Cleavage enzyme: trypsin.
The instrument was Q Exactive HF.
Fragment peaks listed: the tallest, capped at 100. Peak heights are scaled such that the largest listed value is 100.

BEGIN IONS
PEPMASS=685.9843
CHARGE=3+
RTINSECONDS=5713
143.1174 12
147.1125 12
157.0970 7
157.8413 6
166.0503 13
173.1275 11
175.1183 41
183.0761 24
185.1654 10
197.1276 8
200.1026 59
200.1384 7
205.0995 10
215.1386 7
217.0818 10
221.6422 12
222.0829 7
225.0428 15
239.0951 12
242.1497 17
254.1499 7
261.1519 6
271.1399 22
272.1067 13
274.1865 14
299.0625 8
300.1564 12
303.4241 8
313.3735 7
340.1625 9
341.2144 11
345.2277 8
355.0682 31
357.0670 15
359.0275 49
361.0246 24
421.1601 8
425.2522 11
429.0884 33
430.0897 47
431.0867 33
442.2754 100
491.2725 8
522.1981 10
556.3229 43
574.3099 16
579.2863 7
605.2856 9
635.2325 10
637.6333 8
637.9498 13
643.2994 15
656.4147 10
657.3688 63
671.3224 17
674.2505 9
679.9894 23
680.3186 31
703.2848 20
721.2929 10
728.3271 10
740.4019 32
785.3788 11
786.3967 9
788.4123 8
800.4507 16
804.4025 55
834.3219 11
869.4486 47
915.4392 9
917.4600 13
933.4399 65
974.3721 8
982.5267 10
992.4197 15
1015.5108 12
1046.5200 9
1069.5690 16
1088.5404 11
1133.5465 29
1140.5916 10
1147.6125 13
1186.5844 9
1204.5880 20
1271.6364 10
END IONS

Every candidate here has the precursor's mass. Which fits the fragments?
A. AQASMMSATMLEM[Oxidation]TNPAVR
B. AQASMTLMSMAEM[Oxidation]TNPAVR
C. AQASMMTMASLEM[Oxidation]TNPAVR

Best fit: C

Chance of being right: 0.99
Matched peaks: 442.2754 -> y(4); 933.4399 -> y(8); 657.3688 -> y(6); 200.1026 -> b(2); 804.4025 -> y(7); 869.4486 -> y(8)-CH4SO; 556.3229 -> y(5); 175.1183 -> y(1); 740.4019 -> y(7)-CH4SO; 680.3186 -> p-NH3+++; 1133.5465 -> y(10); 183.0761 -> b(2)-NH3; 679.9894 -> p-H2O+++; 271.1399 -> b(3); 1204.5880 -> y(11); 703.2848 -> b(7)-H2O; 274.1865 -> y(2); 221.6422 -> y(4)++; 834.3219 -> b(8)-H2O; 425.2522 -> y(4)-NH3; 1271.6364 -> y(12)-CH4SO; 1140.5916 -> y(11)-CH4SO; 982.5267 -> y(9)-CH4SO; 721.2929 -> b(7); 340.1625 -> b(4)-H2O; 786.3967 -> y(7)-H2O; 1046.5200 -> y(9); 1186.5844 -> y(11)-H2O; 915.4392 -> y(8)-H2O; 345.2277 -> y(3)